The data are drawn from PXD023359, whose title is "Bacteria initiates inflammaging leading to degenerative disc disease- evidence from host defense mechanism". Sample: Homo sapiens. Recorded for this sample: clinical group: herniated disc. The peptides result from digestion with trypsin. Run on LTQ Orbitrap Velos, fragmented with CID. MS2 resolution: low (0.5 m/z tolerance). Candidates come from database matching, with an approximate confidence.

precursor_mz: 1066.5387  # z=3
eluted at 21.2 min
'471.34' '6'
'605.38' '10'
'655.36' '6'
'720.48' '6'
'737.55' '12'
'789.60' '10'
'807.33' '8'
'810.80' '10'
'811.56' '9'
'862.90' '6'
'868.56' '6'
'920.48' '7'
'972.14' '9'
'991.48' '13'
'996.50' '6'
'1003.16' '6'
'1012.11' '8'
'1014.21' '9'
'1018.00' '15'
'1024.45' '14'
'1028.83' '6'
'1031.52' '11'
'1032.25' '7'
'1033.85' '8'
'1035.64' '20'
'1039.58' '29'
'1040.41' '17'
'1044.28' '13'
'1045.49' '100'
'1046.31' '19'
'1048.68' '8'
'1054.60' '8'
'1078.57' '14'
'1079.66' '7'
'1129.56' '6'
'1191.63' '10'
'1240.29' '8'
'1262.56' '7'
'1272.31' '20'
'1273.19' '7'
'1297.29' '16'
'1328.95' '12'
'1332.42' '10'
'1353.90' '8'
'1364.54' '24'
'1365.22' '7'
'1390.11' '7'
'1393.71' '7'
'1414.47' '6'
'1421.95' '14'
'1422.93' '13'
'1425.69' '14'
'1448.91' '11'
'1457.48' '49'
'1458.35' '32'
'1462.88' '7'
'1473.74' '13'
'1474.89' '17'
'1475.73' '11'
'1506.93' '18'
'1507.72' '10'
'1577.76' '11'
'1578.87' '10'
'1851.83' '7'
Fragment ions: 605.38 (y5), 655.36 (b6), 720.48 (y6), 737.55 (y14^2), 789.60 (b15^2), 807.33 (y7), 810.80 (y15^2), 862.90 (b16^2), 868.56 (y16^2), 920.48 (y8), 972.14 (b28^3 or y28^3), 991.48 (y9), 1018.00 (b29^3), 1044.28 (y19^2), 1078.57 (y10), 1191.63 (y11), 1262.56 (y12), 1272.31 (y24^2), 1297.29 (b25^2), 1328.95 (y25^2), 1353.90 (b26^2), 1364.54 (y26^2), 1421.95 (y27^2 or b27^2), 1448.91 (b28-18^2 or y28-17^2), 1457.48 (y28^2 or b28^2), 1462.88 (b14), 1473.74 (y14), 1506.93 (y29^2), 1577.76 (b15), 1578.87 (b15 iso1)
Candidate: [Carbamidomethyl]-KVADALTNAVAHVDDM[Oxidation]PNALSALSDLHAHK, 0.70; K[Carbamidomethyl]VADALTNAVAHVDDM[Oxidation]PNALSALSDLHAHK, 0.10
Too few site-determining ions to place the modification firmly.
Observed mass: 3196.594 Da